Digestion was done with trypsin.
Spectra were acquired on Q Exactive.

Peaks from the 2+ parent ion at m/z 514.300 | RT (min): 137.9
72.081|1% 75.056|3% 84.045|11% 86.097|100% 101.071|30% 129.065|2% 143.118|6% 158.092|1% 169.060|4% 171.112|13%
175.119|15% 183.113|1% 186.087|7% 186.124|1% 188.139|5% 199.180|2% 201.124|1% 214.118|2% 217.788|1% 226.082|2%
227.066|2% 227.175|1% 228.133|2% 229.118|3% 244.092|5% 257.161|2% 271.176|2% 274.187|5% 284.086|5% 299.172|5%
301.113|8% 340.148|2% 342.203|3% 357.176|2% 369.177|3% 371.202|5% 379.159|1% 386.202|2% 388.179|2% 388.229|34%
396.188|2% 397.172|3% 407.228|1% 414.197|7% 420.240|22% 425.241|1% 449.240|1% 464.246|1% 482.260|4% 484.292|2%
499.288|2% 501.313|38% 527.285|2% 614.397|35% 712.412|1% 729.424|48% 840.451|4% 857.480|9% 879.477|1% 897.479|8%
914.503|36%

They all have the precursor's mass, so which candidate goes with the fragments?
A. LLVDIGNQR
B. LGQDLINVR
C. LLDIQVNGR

B, LGQDLINVR.

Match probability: 0.99
Explained peaks: 72.081 -> imm(V); 84.045 -> imm(Q-NH3); 86.097 -> imm(L/I); 101.071 -> imm(Q); 143.118 -> a2; 158.092 -> y1-NH3; 171.112 -> b2; 175.119 -> y1; 186.087 -> int(GQ); 186.124 -> int(NV-CO); 199.180 -> int(LI-CO); 201.124 -> int(DL-CO); 214.118 -> int(NV); 227.175 -> int(LI); 228.133 -> int(IN); 229.118 -> int(DL); 244.092 -> int(QD); 257.161 -> y2-NH3; 271.176 -> a3; 274.187 -> y2; 299.172 -> b3; 301.113 -> int(GQD); 342.203 -> int(DLI); 357.176 -> int(QDL); 371.202 -> y3-NH3; 386.202 -> a4; 388.229 -> y3; 396.188 -> b4-H2O; 397.172 -> b4-NH3; 414.197 -> b4; 420.240 -> y7-H2O++; 449.240 -> y8-NH3++; 499.288 -> a5; 501.313 -> y4; 527.285 -> b5; 614.397 -> y5; 729.424 -> y6; 840.451 -> y7-NH3; 857.480 -> y7; 897.479 -> y8-NH3; 914.503 -> y8